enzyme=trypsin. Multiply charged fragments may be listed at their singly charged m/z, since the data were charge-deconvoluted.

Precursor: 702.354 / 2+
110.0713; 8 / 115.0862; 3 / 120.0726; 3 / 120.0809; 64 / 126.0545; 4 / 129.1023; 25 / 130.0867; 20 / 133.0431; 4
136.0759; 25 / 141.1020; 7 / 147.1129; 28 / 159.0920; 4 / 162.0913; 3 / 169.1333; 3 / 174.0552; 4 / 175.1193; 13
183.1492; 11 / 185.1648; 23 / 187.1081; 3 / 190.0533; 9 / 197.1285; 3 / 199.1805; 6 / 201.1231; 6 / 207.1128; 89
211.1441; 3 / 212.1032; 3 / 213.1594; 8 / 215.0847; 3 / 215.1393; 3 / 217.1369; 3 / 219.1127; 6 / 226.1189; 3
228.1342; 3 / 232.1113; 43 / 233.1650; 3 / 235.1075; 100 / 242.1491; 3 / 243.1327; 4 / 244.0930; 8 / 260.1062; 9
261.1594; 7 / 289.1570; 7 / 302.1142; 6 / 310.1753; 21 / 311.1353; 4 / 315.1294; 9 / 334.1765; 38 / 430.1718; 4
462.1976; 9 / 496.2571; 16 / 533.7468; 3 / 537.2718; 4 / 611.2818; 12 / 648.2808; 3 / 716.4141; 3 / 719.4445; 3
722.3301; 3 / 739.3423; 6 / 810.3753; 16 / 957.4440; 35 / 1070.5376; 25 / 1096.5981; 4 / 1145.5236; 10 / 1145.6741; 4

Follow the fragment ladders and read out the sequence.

Given a precursor m/z of 702.354 and a charge of 2+, the neutral mass equals 1402.693 Da.

y series | from C-terminus | start H2O + H+ (19.018):
y1 147.1129: +128.0951 = K
y2 310.1753: +163.0624 = Y
y3 496.2571: +186.0818 = W
y4 611.2818: +115.0247 = D
y5 739.3423: +128.0605 = Q
y6 810.3753: +71.0330 = A
y7 957.4440: +147.0687 = F
y8 1070.5376: +113.0936 = L/I
Interval from the last y ion to the full peptide (MH+): 333.16 = a gap that could be F + W

The b ladder begins at 1.007 (a proton) and is read from the N-terminus:
b2 235.1075: +234.1002 = a gap that could be A + Y, or F + S, or H + P
b3 334.1765: +99.0690 = V

Partial sequence: {234.1002}VLFAQDWYK. Read L as L or I.

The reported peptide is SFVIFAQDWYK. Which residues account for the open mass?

234.1002: SF, 234.100 by calculation
Its calculated mass is 1402.692 Da, and the precursor gives 1402.693.

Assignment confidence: secure
Labelled peaks:
* 147.1129 = y1+
* 310.1753 = y2+
* 496.2571 = y3+
* 611.2818 = y4+
* 739.3423 = y5+
* 810.3753 = y6+
* 957.4440 = y7+
* 1070.5376 = y8+
* 235.1075 = b2+
* 334.1765 = b3+
* 129.1023 = y1-H2O+
* 130.0867 = y1-NH3+
* 207.1128 = a2+
* 185.1648 = internal VI-CO
* 213.1594 = internal VI
* 219.1127 = internal FA
* 233.1650 = internal IF-CO
* 244.0930 = internal QD
* 261.1594 = internal IF
* 302.1142 = internal DW
* 315.1294 = internal AQD
* 430.1718 = internal QDW
* 462.1976 = internal FAQD
* 120.0809 = imm F
* 136.0759 = imm Y
* 159.0920 = imm W